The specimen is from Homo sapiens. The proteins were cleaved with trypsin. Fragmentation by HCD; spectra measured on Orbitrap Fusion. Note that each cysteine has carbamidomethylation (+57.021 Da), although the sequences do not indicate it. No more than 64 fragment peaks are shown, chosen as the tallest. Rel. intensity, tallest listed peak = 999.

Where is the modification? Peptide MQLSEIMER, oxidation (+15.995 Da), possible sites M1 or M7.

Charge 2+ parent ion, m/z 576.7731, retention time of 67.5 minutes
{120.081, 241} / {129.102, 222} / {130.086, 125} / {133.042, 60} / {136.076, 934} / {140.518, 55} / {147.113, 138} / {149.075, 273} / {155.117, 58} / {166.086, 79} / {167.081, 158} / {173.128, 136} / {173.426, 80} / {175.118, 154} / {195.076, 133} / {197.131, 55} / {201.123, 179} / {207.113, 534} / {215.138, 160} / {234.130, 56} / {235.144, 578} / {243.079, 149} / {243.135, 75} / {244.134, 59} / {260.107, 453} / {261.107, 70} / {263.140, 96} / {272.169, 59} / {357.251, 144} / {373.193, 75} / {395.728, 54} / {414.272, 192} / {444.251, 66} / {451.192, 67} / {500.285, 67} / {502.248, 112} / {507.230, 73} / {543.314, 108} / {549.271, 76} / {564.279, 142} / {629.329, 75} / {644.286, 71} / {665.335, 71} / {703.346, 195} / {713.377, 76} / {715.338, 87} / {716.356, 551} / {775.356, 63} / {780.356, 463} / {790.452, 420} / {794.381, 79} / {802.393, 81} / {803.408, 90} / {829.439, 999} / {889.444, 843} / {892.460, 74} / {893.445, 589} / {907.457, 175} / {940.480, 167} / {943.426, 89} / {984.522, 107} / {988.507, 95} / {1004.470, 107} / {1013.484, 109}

b2 at 260.107, y6 at 780.356 and y7 at 893.445 will fit M7 but will not fit M1. Site = M7; peptide = MQLSEIM[Oxidation]ER.

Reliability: very strong
Peak assignments: 175.118 [y1]; 451.192 [y3]; 564.279 [y4]; 780.356 [y6]; 893.445 [y7]; 260.107 [b2]; 373.193 [b3]; 500.285 [y4-CH4SO]; 629.329 [y5-CH4SO]; 716.356 [y6-CH4SO]; 829.439 [y7-CH4SO]; 1004.470 [y8-NH3]; 502.248 [y8-H2O^2+]; 243.079 [b2-NH3]
Probably co-isolated: YVSVCEGPLK (2+, m/z 576.29): 147.113 [y1]; 263.140 [b2]; 357.251 [y3]; 414.272 [y4]; 543.314 [y5]; 703.346 [y6]; 889.444 [y8]; 988.507 [y9]